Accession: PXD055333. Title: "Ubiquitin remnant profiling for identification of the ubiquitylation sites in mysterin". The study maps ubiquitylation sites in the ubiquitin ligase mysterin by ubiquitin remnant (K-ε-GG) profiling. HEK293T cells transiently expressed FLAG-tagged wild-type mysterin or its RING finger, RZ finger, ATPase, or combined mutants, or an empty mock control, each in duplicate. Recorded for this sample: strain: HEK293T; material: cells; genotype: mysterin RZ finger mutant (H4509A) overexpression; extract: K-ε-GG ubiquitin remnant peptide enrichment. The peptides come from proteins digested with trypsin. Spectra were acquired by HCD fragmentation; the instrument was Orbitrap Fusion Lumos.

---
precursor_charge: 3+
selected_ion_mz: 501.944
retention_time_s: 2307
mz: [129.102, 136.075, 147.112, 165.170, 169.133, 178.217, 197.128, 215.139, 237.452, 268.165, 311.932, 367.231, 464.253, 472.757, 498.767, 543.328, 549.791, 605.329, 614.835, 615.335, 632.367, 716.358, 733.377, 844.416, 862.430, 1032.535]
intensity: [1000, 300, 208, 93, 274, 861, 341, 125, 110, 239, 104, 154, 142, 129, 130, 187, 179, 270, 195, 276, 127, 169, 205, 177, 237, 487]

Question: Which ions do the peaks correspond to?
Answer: 147.112 -> y1; 605.329 -> y4; 733.377 -> y5; 862.430 -> y6; 1032.535 -> y8; 614.835 -> y10++; 543.328 -> b5; 129.102 -> y1-H2O; 716.358 -> y5-NH3; 844.416 -> y6-H2O; 268.165 -> internal PVA; 615.335 -> y10++ isotope

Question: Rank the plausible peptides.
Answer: FKPVAVEQK(gg)ESK, probability 0.99

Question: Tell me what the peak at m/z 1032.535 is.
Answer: mz=1032.535; ion=y8; description=the last 8 residues (AVEQKESK), charge 1+

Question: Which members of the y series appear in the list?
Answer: y1, y4, y5, y6, y8 and y10.

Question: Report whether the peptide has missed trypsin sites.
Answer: No missed sites.